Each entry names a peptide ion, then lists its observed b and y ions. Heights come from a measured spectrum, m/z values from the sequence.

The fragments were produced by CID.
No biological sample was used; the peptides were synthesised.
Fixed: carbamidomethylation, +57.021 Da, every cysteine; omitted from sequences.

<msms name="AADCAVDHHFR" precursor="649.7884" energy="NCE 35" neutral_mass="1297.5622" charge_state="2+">
<mz_array>258.108 322.187 356.170 405.704 418.139 420.669 441.222 459.246 489.176 489.198 521.238 562.733 578.751 588.245 596.305 614.270 703.272 711.332 810.401 840.331 881.438 977.389 1041.468 1124.458 1156.495</mz_array>
<intensity_array>403 2514 45 47 871 19 259 4455 1805 1805 9706 330 4836 2012 9999 1454 2702 6508 4270 3603 2121 2494 563 1680 418</intensity_array>
<annotation>"b(3)" "y(2)" "y(5)++" "y(6)++" "b(4)" "b(8)++" "y(7)++" "y(3)" "b(5)" "b(9)++" "y(8)++" "b(10)++" "y(9)++" "b(6)" "y(4)" "y(10)++" "b(7)" "y(5)" "y(6)" "b(8)" "y(7)" "b(9)" "y(8)" "b(10)" "y(9)"</annotation>
</msms>

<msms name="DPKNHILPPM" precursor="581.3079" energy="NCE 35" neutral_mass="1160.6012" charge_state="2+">
<mz_array>213.087 247.111 341.182 344.164 353.188 354.199 409.730 411.221 455.225 457.248 458.256 475.268 506.782 523.794 570.332 592.284 705.368 707.391 818.452 821.434 915.505 949.529 1012.557</mz_array>
<intensity_array>56 1345 59 6284 5 5 16 6 46 418 301 116 391 9999 39 60 437 81 5507 148 247 35 26</intensity_array>
<annotation>"b(2)" "y(2)" "b(3)" "y(3)" "b(6)++" "y(6)++" "b(7)++" "y(7)++" "b(4)" "y(4)" "b(8)++" "y(8)++" "b(9)++" "y(9)++" "y(5)" "b(5)" "b(6)" "y(6)" "b(7)" "y(7)" "b(8)" "y(8)" "b(9)"</annotation>
</msms>

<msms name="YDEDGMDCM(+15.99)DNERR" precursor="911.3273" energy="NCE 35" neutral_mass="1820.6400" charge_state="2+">
<mz_array>279.098 331.220 408.140 460.263 498.703 523.167 556.216 574.306 580.189 621.737 650.247 689.333 707.761 711.229 772.282 826.256 829.796 836.368 986.287 996.399 1111.426 1133.322 1248.349 1299.487 1362.392 1491.434 1647.536</mz_array>
<intensity_array>125 892 69 117 1863 182 401 2656 49 117 9999 199 1146 252 7436 2098 150 562 105 2379 64 57 1291 116 42 362 137</intensity_array>
<annotation>"b(2)" "y(2)" "b(3)" "y(3)" "y(7)++" "b(4)" "y(8)++" "y(4)" "b(5)" "y(9)++" "y(10)++" "y(5)" "y(11)++" "b(6)" "y(12)++" "b(7)" "y(13)++" "y(6)" "b(8)" "y(7)" "y(8)" "b(9)" "b(10)" "y(10)" "b(11)" "b(12)" "b(13)"</annotation>
</msms>

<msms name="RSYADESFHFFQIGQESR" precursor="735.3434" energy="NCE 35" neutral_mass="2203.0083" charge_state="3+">
<mz_array>244.140 260.130 262.151 297.138 345.182 361.659 391.194 405.175 407.204 409.212 478.241 478.709 519.252 547.239 556.280 576.274 593.268 620.773 624.810 689.358 694.307 698.344 722.310 758.336 806.381 809.342 817.416 843.389 863.895 899.413 907.418 956.411 964.485 1024.461 1093.470 1111.553 1240.538 1248.612 1387.607 1628.749</mz_array>
<intensity_array>270 417 1683 43 172 123 765 291 26 505 609 609 1258 7797 973 7821 4257 9281 4416 5439 5180 1061 2114 9999 3476 1376 4675 1559 767 471 1420 8241 9633 367 1698 6342 430 308 330 69</intensity_array>
<annotation>"b(2)" "y(4)++" "y(2)" "b(5)++" "y(6)++" "b(6)++" "y(3)" "b(7)++" "b(3)" "y(7)++" "b(4)" "b(8)++" "y(4)" "b(9)++" "y(9)++" "y(5)" "b(5)" "b(10)++" "y(10)++" "y(6)" "b(11)++" "y(11)++" "b(6)" "b(12)++" "y(13)++" "b(7)" "y(7)" "b(14)++" "y(14)++" "y(15)++" "b(15)++" "b(8)" "y(8)" "y(17)++" "b(9)" "y(9)" "b(10)" "y(10)" "b(11)" "b(13)"</annotation>
</msms>

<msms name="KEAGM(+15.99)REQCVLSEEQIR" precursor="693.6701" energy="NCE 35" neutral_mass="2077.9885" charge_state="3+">
<mz_array>258.145 267.123 273.156 288.203 329.182 337.677 345.174 381.193 386.203 409.695 416.262 437.735 473.724 487.269 533.239 545.304 553.740 567.285 603.274 631.314 659.816 674.347 689.340 695.835 703.332 761.379 767.853 773.886 818.383 832.374 847.403 874.463 875.914 896.404 911.433 946.441 952.946 973.531 975.954 1106.472 1133.562 1205.540 1261.620 1318.624 1390.663 1534.699</mz_array>
<intensity_array>219 9 9 125 104 55 82 32 78 156 481 105 251 50 87 1772 533 103 1852 161 2502 1311 9 7 152 4170 422 168 281 515 296 3759 2189 492 7294 313 349 676 9999 23 333 57 156 26 34 5</intensity_array>
<annotation>"b(2)" "b(5)++" "y(4)++" "y(2)" "b(3)" "y(5)++" "b(6)++" "y(6)++" "b(4)" "b(7)++" "y(3)" "y(7)++" "b(8)++" "y(8)++" "b(5)" "y(4)" "b(9)++" "y(9)++" "b(10)++" "y(10)++" "b(11)++" "y(5)" "b(6)" "y(11)++" "b(12)++" "y(6)" "b(13)++" "y(12)++" "b(7)" "b(14)++" "y(13)++" "y(7)" "y(14)++" "b(15)++" "y(15)++" "b(8)" "b(16)++" "y(8)" "y(16)++" "b(9)" "y(9)" "b(10)" "y(10)" "b(11)" "y(11)" "b(13)"</annotation>
</msms>

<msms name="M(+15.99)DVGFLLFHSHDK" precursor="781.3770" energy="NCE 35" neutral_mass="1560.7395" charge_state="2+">
<mz_array>262.140 263.070 362.138 385.683 399.199 419.159 442.225 486.231 498.767 566.228 572.301 600.812 623.290 650.346 650.811 679.312 708.324 770.358 792.396 883.442 939.464 996.526 1076.523 1143.595 1163.555 1200.616 1299.684 1300.614 1414.711 1415.641</mz_array>
<intensity_array>529 586 1666 12 749 281 35 2440 251 859 598 882 3584 9999 3061 1479 3388 5634 692 5102 1037 4384 2602 1308 878 6015 753 991 260 758</intensity_array>
<annotation>"y(2)" "b(2)" "b(3)" "y(6)++" "y(3)" "b(4)" "y(7)++" "y(4)" "y(8)++" "b(5)" "y(9)++" "y(10)++" "y(5)" "y(11)++" "b(11)++" "b(6)" "b(12)++" "y(6)" "b(7)" "y(7)" "b(8)" "y(8)" "b(9)" "y(9)" "b(10)" "y(10)" "y(11)" "b(11)" "y(12)" "b(12)"</annotation>
</msms>

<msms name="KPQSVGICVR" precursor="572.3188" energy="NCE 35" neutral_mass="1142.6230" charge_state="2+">
<mz_array>175.119 226.155 274.187 299.171 352.200 354.214 395.716 434.218 441.246 459.745 485.263 508.271 540.314 547.302 597.336 604.324 703.392 710.420 790.424 870.450 918.483 969.519 1015.535</mz_array>
<intensity_array>399 2668 207 23 209 572 54 1257 395 236 98 9999 1795 597 279 5248 1638 609 7275 343 4436 616 4431</intensity_array>
<annotation>"y(1)" "b(2)" "y(2)" "b(6)++" "y(6)++" "b(3)" "y(7)++" "y(3)" "b(4)" "y(8)++" "b(9)++" "y(9)++" "b(5)" "y(4)" "b(6)" "y(5)" "y(6)" "b(7)" "y(7)" "b(8)" "y(8)" "b(9)" "y(9)"</annotation>
</msms>

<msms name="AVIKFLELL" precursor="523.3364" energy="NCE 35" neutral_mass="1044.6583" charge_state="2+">
<mz_array>171.113 206.650 245.186 284.197 336.726 374.229 401.247 412.292 438.284 457.789 487.313 559.360 634.381 672.444 762.476 801.487 875.560 914.571 974.628</mz_array>
<intensity_array>1271 9 3581 732 57 3776 406 678 1411 9008 651 460 1250 6869 1806 9999 6191 9130 10</intensity_array>
<annotation>"b(2)" "b(4)++" "y(2)" "b(3)" "b(6)++" "y(3)" "b(7)++" "b(4)" "y(7)++" "b(8)++" "y(4)" "b(5)" "y(5)" "b(6)" "y(6)" "b(7)" "y(7)" "b(8)" "y(8)"</annotation>
</msms>

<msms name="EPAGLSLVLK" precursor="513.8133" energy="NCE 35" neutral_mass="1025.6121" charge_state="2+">
<mz_array>147.113 227.103 260.197 280.194 298.140 336.736 355.161 359.265 365.247 400.766 449.292 468.245 472.349 559.381 672.465 729.487 767.430 800.524 880.514 897.577</mz_array>
<intensity_array>201 66 1193 50 22 62 21 554 5 2060 146 113 738 9999 694 693 50 535 58 40</intensity_array>
<annotation>"y(1)" "b(2)" "y(2)" "y(5)++" "b(3)" "y(6)++" "b(4)" "y(3)" "y(7)++" "y(8)++" "y(9)++" "b(5)" "y(4)" "y(5)" "y(6)" "y(7)" "b(8)" "y(8)" "b(9)" "y(9)"</annotation>
</msms>

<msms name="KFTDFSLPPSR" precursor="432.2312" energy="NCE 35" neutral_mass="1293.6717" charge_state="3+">
<mz_array>175.119 180.106 189.113 228.632 262.151 276.171 285.174 320.160 328.690 359.204 363.676 377.218 402.224 420.219 456.257 468.745 510.261 517.271 560.787 569.341 639.314 656.373 726.346 803.441 839.430 918.468 936.483</mz_array>
<intensity_array>541 57 198 6244 124 119 734 138 210 1467 680 101 321 6332 9999 826 88 191 220 385 445 107 1515 6 2439 22 10</intensity_array>
<annotation>"y(1)" "y(3)++" "b(3)++" "y(4)++" "y(2)" "b(2)" "y(5)++" "b(5)++" "y(6)++" "y(3)" "b(6)++" "b(3)" "y(7)++" "b(7)++" "y(4)" "b(8)++" "y(9)++" "b(9)++" "b(10)++" "y(5)" "b(5)" "y(6)" "b(6)" "y(7)" "b(7)" "y(8)" "b(8)"</annotation>
</msms>

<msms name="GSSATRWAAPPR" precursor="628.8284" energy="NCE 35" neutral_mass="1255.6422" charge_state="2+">
<mz_array>175.119 232.093 272.172 303.130 349.193 369.224 404.178 409.201 427.243 440.262 493.246 511.299 513.286 556.802 560.279 600.318 697.378 746.358 817.395 853.479 888.432 954.527 985.485 1025.564 1082.538 1112.596</mz_array>
<intensity_array>19 41 683 138 38 4743 163 141 533 2424 523 2209 794 434 1659 604 4626 305 1377 603 9999 112 735 28 843 311</intensity_array>
<annotation>"y(1)" "b(3)" "y(2)" "b(4)" "y(6)++" "y(3)" "b(5)" "b(8)++" "y(7)++" "y(4)" "b(10)++" "y(5)" "y(9)++" "y(10)++" "b(6)" "y(11)++" "y(6)" "b(7)" "b(8)" "y(7)" "b(9)" "y(8)" "b(10)" "y(9)" "b(11)" "y(10)"</annotation>
</msms>

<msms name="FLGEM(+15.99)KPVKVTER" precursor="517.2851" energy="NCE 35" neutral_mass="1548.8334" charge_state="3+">
<mz_array>175.119 203.108 252.642 261.160 304.162 316.690 318.181 361.681 366.224 405.209 414.751 447.224 459.741 478.798 523.789 552.316 573.323 594.259 616.837 623.847 632.373 645.348 688.368 701.890 722.354 731.441 819.407 828.494 918.475 956.589 1046.570 1145.639</mz_array>
<intensity_array>121 8 10 905 44 98 65 18 18 211 265 159 29 123 3 790 113 41 350 53 105 9999 271 1376 60 64 15 293 66 25 9 1</intensity_array>
<annotation>"y(1)" "y(3)++" "y(4)++" "b(2)" "y(2)" "y(5)++" "b(3)" "b(6)++" "y(6)++" "y(3)" "y(7)++" "b(4)" "b(8)++" "y(8)++" "b(9)++" "y(9)++" "b(10)++" "b(5)" "y(10)++" "b(11)++" "y(5)" "y(11)++" "b(12)++" "y(12)++" "b(6)" "y(6)" "b(7)" "y(7)" "b(8)" "y(8)" "b(9)" "b(10)"</annotation>
</msms>

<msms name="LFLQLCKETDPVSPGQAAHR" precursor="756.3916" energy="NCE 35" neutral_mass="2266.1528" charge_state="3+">
<mz_array>261.160 312.178 320.170 368.696 374.244 383.215 412.212 452.260 454.252 502.302 510.273 567.305 582.311 615.386 618.310 624.818 639.332 673.345 722.879 736.385 746.879 766.395 775.417 823.417 826.894 843.432 883.436 903.512 907.461 922.485 947.465 978.498 1004.007 1019.538 1032.555 1077.542 1133.602 1134.565 1235.613 1248.629 1364.655 1444.750 1531.782</mz_array>
<intensity_array>709 438 172 2021 630 707 2707 152 954 1693 5781 2123 986 1153 436 1789 2090 1586 2389 8017 9999 338 535 6269 1745 392 1028 687 570 889 1534 425 2401 1887 571 336 748 550 123 6054 416 886 605</intensity_array>
<annotation>"b(2)" "y(2)" "y(6)++" "y(7)++" "b(3)" "y(3)" "y(8)++" "b(7)++" "y(4)" "b(4)" "y(10)++" "b(9)++" "y(5)" "b(5)" "y(12)++" "b(10)++" "y(6)" "b(11)++" "b(12)++" "y(7)" "y(14)++" "b(13)++" "b(6)" "y(8)" "y(15)++" "b(15)++" "y(16)++" "b(7)" "b(16)++" "y(9)" "y(17)++" "b(18)++" "y(18)++" "y(10)" "b(8)" "y(19)++" "b(9)" "y(11)" "y(12)" "b(10)" "y(13)" "b(12)" "b(13)"</annotation>
</msms>

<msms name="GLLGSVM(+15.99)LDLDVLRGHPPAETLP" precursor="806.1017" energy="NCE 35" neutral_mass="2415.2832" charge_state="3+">
<mz_array>229.155 284.197 330.202 341.218 428.250 431.227 459.245 527.319 530.282 537.788 594.330 627.335 674.354 701.378 724.388 749.919 778.429 787.438 815.433 846.959 861.446 871.975 895.485 902.465 918.468 944.011 945.493 979.530 1015.549 1044.051 1067.054 1074.569 1094.575 1123.596 1130.576 1180.138 1187.653 1286.722 1342.729 1401.749 1498.830 1514.833 1555.851 1629.859 1692.910 1789.963</mz_array>
<intensity_array>111 477 144 336 312 244 147 595 424 187 289 431 675 863 4802 6235 5429 943 258 323 189 905 267 520 188 591 2127 285 354 653 9999 402 6274 2481 305 133 173 231 119 93 95 159 8 12 23 10</intensity_array>
<annotation>"y(2)" "b(3)" "y(3)" "b(4)" "b(5)" "y(8)++" "y(4)" "b(6)" "y(5)" "y(10)++" "y(11)++" "y(6)" "b(7)" "y(13)++" "y(7)" "b(14)++" "b(15)++" "b(8)" "y(15)++" "b(16)++" "y(8)" "y(16)++" "b(17)++" "b(9)" "y(9)" "b(18)++" "y(17)++" "b(19)++" "b(10)" "b(20)++" "y(20)++" "y(10)" "b(21)++" "y(21)++" "b(11)" "y(22)++" "y(11)" "y(12)" "b(13)" "y(13)" "b(14)" "y(14)" "b(15)" "y(15)" "b(16)" "b(17)"</annotation>
</msms>